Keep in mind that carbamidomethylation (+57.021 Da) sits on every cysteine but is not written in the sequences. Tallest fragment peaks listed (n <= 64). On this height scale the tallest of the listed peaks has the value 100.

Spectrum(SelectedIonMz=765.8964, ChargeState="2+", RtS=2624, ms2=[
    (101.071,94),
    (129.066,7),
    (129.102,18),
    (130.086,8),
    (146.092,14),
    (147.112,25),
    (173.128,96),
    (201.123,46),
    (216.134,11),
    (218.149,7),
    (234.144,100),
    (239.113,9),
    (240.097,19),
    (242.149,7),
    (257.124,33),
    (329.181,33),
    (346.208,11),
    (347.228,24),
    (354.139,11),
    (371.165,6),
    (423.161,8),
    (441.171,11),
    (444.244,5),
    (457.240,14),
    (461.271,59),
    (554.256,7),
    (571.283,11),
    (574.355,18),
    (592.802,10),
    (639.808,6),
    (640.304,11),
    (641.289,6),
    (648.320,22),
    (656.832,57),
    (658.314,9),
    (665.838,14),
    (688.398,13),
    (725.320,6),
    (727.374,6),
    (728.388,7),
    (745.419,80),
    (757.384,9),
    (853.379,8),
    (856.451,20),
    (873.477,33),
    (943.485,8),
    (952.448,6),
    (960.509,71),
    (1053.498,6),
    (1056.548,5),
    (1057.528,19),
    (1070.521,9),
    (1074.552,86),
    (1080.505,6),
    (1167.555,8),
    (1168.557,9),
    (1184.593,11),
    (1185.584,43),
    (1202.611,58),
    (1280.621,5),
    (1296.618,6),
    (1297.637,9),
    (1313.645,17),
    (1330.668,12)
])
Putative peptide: SLQQNSQGNINISK (confidence 99%)
Modified residues: none; Calculated mass: 1529.7798 Da; Share of listed intensity explained: 87%; Cleavages seen: 12 of 13
Ions assigned: Imm-Q (101.071), y1-H2O (129.102), y1-NH3 (130.086), y1 (147.112), a2 (173.128), b2 (201.123), y2-H2O (216.134), y2 (234.144), int. LQ (242.149), int. QQ (257.124), b3 (329.181), y3 (347.228), int. QQN (371.165), y4-NH3 (444.244), b4 (457.240), y4 (461.271), b5-NH3 (554.256), b5 (571.283), y5 (574.355), y11-H2O^2 (592.802), b6-H2O (640.304), b6-NH3 (641.289), y12-H2O^2 (656.832), b6 (658.314), y12^2 (665.838), y6 (688.398), y7-NH3 (728.388), y7 (745.419), parent-NH3^2 (757.384), y8-NH3 (856.451), y8 (873.477), y9-NH3 (943.485), y9 (960.509), b10-NH3 (1053.498), y10-H2O (1056.548), y10-NH3 (1057.528), b10 (1070.521), y10 (1074.552), y11-H2O (1184.593), y11-NH3 (1185.584), y11 (1202.611), b12-NH3 (1280.621), b12 (1297.637), y12-NH3 (1313.645), y12 (1330.668)

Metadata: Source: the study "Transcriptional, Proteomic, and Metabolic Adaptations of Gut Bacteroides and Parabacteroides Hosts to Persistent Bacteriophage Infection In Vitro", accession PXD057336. Digest: trypsin. Acquisition: HCD on Orbitrap Exploris 480.